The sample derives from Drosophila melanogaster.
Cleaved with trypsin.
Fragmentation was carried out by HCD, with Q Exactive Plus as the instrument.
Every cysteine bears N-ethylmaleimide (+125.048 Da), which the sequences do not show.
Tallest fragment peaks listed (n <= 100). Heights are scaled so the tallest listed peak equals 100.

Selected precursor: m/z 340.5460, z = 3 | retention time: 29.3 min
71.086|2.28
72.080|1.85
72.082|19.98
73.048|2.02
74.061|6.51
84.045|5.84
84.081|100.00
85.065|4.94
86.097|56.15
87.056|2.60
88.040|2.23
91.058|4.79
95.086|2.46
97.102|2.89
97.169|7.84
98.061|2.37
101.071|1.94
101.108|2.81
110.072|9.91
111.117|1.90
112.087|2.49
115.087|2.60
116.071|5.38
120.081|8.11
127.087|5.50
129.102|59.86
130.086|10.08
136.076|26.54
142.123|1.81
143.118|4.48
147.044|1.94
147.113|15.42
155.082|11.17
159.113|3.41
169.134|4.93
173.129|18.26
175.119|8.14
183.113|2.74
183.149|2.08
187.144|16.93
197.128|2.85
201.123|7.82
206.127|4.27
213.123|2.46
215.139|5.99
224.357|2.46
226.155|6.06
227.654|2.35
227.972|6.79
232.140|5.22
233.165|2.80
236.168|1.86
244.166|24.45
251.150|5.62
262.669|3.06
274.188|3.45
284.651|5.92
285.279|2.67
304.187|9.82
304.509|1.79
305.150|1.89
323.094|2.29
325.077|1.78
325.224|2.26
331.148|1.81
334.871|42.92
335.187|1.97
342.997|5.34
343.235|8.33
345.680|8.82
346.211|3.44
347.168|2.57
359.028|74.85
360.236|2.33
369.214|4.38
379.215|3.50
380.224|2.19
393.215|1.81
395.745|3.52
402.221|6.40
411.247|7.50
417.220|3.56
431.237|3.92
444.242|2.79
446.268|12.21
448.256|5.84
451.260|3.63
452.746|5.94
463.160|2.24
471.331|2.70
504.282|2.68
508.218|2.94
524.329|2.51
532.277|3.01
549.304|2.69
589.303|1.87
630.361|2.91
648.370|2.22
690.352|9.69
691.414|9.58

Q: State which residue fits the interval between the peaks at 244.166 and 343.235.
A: With a residue mass of 99.068, valine (V) matches the gap of 99.069.

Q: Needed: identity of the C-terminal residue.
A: Residue: lysine (K).

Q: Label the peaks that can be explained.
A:
mz,ion
72.082,imm V
74.061,y1(2+)
84.081,imm K-17
101.108,a1
129.102,y1-18
130.086,y1-17
136.076,imm Y
147.113,y1
213.123,b2-17
226.155,y2-18
227.654,y4-17(2+)
236.168,y4(2+)
244.166,y2
325.224,y3-18
334.871,precursor-17(3+)
343.235,y3
346.211,y6(2+)
369.214,b4-17
380.224,b7-17(2+)
395.745,y7(2+)
446.268,y8(2+)
448.256,internal-VGYK
471.331,y4
532.277,b5-17
549.304,b5
691.414,y6

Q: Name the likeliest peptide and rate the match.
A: KTVGYKVPK [secure]

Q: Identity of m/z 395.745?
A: Peak m/z 395.745 -> y7(2+): the last 7 residues (VGYKVPK), charge 2+.

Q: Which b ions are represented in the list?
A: b5.